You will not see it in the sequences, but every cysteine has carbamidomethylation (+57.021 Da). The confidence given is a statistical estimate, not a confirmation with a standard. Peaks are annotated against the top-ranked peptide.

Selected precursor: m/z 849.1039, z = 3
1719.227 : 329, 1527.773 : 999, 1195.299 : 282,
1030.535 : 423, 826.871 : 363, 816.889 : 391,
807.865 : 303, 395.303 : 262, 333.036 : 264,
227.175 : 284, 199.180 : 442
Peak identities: 1527.773 y15; 199.180 a2; 1030.535 y10; 227.175 b2
Proposed sequence: LLMDGFLDIPESIAHSGTITTASR 0.60
Observed mass: 2544.290 Da

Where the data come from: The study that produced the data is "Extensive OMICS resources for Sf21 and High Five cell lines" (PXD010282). Species listed for the study: Spodoptera frugiperda and Trichoplusia ni. The sample: strain: High Five; material: cells; extract: tryptic peptides, high pH reversed-phase prefractionated; method: MaxQuant Andromeda peak list, HCD FTMS. Proteolysis: trypsin. Charge deconvolution was applied to those fragments whose charge was readable.